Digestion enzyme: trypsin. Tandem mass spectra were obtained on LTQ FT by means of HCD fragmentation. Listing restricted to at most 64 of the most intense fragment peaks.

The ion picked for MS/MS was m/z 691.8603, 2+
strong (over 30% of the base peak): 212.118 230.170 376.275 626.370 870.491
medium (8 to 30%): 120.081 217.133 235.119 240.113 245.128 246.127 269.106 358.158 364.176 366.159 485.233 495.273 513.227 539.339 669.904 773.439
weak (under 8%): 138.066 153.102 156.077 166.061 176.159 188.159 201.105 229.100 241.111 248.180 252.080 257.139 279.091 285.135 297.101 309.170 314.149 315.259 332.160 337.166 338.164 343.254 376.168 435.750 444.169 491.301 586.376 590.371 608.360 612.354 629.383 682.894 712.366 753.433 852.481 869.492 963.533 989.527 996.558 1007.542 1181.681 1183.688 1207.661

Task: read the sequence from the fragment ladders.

Precursor record: m/z 691.8603 | charge 2+ | neutral mass 1381.706 Da.

y-ion ladder, read starting at the C-terminus, from H2O plus a proton (19.018):
y1 376.275: +357.257 = K(+229.16)
y2 539.339: +163.064 = Y
y3 626.370: +87.031 = S
y4 773.439: +147.069 = F
y5 870.491: +97.052 = P
y6 1007.542: +137.051 = H
End of the y ladder to MH+: 375.17 = an open gap

For the b series, read from the N-terminus and start from a proton (1.007):
b2 245.128: +244.121 = possibly F + P, or L/I + M
b3 376.168: +131.040 = M
b4 513.227: +137.059 = H

The steps fix {244.121}MHPFSYK[+229.1629], where a mass stands for residues that they leave open.

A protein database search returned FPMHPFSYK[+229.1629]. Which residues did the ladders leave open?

The gap of 244.121 is FP, calculated 244.121.
Whole peptide: calculated 1381.706 Da, measured 1381.706.

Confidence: confident
Identified fragments:
ion	m/z
Imm-F	120.081
int PM-CO	201.105
a2	217.133
int PM	229.100
cleaved tag	230.170
int HP	235.119
int MH-CO	241.111
b2	245.128
int MH	269.106
int PFS-H2O	314.149
int PFS	332.160
b3-H2O	358.158
int PMH	366.159
b3	376.168
y1	376.275
y5^2	435.750
a4	485.233
y6-H2O^2	495.273
b4	513.227
y2	539.339
y3-H2O	608.360
y3	626.370
y4	773.439
y5-H2O	852.481
y5	870.491
y6	1007.542